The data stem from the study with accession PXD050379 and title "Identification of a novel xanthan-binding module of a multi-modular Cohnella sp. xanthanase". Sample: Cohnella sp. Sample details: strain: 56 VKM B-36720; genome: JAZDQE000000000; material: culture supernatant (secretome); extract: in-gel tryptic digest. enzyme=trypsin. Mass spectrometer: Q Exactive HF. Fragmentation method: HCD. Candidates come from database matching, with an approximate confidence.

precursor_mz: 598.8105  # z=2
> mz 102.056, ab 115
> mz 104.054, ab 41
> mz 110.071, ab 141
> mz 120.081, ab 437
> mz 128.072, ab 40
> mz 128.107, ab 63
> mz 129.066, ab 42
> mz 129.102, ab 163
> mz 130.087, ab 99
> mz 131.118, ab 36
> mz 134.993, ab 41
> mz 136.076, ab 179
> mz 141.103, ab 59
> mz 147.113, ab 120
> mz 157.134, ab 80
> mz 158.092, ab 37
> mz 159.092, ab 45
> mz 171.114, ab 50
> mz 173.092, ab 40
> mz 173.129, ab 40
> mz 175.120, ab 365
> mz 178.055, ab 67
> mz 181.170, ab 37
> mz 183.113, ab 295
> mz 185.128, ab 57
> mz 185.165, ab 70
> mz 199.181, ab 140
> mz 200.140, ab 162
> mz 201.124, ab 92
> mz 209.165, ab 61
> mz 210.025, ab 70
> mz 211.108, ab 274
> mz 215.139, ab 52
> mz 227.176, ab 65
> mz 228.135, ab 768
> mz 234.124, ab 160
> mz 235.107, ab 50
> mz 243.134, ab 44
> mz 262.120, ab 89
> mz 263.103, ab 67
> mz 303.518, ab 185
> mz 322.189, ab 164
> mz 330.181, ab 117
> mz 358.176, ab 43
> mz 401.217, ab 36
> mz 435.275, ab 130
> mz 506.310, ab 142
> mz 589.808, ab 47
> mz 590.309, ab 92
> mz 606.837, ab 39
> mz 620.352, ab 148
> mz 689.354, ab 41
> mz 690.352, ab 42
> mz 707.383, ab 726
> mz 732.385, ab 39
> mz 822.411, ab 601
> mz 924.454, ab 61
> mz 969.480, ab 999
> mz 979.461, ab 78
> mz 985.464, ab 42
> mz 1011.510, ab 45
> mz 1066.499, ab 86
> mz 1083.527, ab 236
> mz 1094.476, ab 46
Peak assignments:
imm. F 120.081
AL-CO internal 157.134
y1-NH3 158.092
y1 175.120
AL internal 185.128
a2 200.140
b2-NH3 211.108
b2 228.135
NF-CO internal 234.124
FD-CO internal 235.107
NF internal 262.120
FD internal 263.103
y2 322.189
b3-NH3 358.176
y3 435.275
y4 506.310
precursor-H2O²⁺ 589.808
y5 620.352
y6-NH3 690.352
y6 707.383
y7 822.411
y8 969.480
y9-NH3 1066.499
y9 1083.527
Top candidate: LNFDSNALFR, high
Modified residues: none; Elemental formula: C54H81N15O16; Monoisotopic mass: 1195.5986 Da; Mass error: +6.6 ppm; Explained intensity: 65%; Measured neutral mass: 1195.606 Da; Order not fixed by the main ion series: none